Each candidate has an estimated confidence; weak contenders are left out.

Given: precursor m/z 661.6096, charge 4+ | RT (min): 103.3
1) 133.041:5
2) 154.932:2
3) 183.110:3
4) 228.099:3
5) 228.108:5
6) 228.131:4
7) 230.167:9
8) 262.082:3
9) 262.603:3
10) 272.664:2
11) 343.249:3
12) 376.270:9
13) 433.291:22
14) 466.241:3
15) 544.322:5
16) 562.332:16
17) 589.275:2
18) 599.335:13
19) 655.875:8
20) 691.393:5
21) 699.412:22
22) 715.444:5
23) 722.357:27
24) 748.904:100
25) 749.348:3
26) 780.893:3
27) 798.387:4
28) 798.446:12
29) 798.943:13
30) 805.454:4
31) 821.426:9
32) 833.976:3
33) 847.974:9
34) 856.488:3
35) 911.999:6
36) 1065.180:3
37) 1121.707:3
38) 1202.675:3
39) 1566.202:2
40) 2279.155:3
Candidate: (tmt)-LLQDVRQDLADVVQVC(cam)EGK(tmt) (very strong)
Modified residues: a TMT 6/10/11-plex tag on the N-terminus, carbamidomethylation on C16 and a TMT 6/10/11-plex tag on K19 | Calculated monoisotopic mass: 2642.4467 Da | Bond coverage: 13 of 18 | Neutral mass: 2642.409 Da
Assignments: 376.27 y1 | 433.29 y2 | 562.33 y3 | 722.36 y4 | 821.43 y5 | 343.25 b1 | 699.41 b4 | 599.34 b8 2+ | 655.88 b9 2+ | 691.39 b10 2+ | 748.90 b11 2+ | 798.45 b12 2+ | 847.97 b13 2+ | 912.00 b14 2+ | 544.32 y3-H2O | 272.66 y3-H2O 2+ | 466.24 y6-H2O 2+ | 228.13 VQ internal | 133.04 imm. C(cam) | 230.17 intact tag | 798.94 b12 2+ M+1

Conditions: Sampled organism(s): Mus musculus. Experimental condition: run type: fraction series; material: striatum; mixed conditions: vehicle + L-dopa and sitagliptin + L-dopa; fraction: fraction 01. Digested with trypsin. Note that the data were acquired on Orbitrap Exploris 240 with HCD fragmentation.